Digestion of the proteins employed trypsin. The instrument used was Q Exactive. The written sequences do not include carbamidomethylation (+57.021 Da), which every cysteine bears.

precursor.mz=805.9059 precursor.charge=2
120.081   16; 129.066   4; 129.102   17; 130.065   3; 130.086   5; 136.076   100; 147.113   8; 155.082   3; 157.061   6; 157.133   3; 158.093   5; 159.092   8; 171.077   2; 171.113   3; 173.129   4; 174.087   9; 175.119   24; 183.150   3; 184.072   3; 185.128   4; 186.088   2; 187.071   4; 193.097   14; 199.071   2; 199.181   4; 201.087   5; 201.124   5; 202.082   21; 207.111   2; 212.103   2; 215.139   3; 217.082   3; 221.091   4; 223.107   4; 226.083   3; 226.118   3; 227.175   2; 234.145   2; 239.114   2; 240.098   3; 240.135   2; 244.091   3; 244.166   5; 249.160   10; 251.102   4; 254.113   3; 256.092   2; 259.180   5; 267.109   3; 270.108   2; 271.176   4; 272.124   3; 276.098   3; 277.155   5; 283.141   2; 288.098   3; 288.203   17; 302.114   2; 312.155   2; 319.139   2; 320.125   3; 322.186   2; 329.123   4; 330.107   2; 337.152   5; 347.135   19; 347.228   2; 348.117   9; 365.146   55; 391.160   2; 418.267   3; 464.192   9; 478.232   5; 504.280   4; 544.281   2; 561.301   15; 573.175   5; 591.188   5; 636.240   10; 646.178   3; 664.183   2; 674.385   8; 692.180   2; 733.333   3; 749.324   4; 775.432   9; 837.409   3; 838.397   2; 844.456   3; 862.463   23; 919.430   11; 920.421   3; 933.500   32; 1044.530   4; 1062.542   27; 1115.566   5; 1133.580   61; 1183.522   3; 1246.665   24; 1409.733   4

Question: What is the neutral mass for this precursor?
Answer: 1609.797 Da, which is the difference m/z − 1.00728 multiplied by 2.

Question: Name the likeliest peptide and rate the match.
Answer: NSYIAEASTLGSELR [0.99]

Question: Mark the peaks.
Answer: 136.076 immonium Y; 1133.580 y11; 365.146 b3; 933.500 y9; 1062.542 y10; 175.119 y1; 1246.665 y12; 862.463 y8; 202.082 b2; 347.135 b3-H2O; 288.203 y2; 561.301 y5; 249.160 YI-CO internal; 174.087 a2; 348.117 b3-NH3; 775.432 y7; 674.385 y6; 201.087 AE internal; 1115.566 y11-H2O; 277.155 YI internal; 478.232 b4; 158.093 y1-NH3; 337.152 a3; 1044.530 y10-H2O; 185.128 IA internal; 271.176 y2-NH3; 504.280 y4; 223.107 SY-CO internal; 1409.733 y13; 251.102 SY internal; 217.082 SE internal; 184.072 b2-H2O; 157.133 IA-CO internal; 215.139 TL internal; 254.113 AEA-H2O internal; 171.113 LG internal; 844.456 y8-H2O; 272.124 AEA internal; 199.071 SE-H2O internal

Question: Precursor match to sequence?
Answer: A theoretical m/z of 805.9047 puts the error at +1.5 ppm.

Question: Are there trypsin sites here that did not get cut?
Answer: The peptide contains none.

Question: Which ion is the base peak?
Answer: m/z: 136.076 | Ion: immonium Y | Description: the immonium ion of tyrosine